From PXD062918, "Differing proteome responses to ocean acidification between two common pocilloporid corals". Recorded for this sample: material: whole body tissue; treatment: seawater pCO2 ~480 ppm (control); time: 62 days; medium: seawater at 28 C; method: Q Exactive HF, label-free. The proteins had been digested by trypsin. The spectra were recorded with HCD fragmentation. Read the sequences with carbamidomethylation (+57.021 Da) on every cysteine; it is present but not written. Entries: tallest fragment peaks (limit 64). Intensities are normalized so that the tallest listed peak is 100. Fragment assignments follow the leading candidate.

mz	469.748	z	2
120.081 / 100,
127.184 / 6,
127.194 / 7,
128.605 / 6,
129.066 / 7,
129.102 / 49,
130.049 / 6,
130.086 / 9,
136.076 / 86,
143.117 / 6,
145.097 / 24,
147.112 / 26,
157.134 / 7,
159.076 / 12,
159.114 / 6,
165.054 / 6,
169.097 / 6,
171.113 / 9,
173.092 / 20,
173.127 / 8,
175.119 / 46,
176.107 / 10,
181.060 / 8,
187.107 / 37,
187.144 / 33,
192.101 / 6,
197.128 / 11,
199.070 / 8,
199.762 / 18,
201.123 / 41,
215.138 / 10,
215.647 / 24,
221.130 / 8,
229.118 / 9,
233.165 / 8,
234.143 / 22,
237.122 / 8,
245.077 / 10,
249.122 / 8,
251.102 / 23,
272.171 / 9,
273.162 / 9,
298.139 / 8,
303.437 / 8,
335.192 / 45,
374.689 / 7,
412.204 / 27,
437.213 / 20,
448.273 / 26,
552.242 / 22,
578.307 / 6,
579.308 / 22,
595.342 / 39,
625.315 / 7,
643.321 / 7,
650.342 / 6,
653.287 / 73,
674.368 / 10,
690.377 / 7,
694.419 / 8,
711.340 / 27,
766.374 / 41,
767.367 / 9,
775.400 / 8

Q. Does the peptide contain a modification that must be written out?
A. No modifications to list.

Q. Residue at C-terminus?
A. Lysine, symbol K.

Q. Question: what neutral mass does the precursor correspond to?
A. Neutral mass: 937.481 Da; formula: (m/z − 1.00728) × 2.

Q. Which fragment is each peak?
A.
147.11: y1 +K
234.14: y2 +S
335.19: y3 +T
448.27: y4 +I
595.34: y5 +F
694.42: y6 +V
245.08: b2 +ED
129.10: y1-18
130.09: y1-17
120.08: immonium F

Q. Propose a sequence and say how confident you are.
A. EDVFITSK (confidence 99%)
Looks chimeric with: ATLTDFDR [z=2] - b2 173.09, y1 175.12, y3 437.21, y4 552.24, y5 653.29, y6 766.37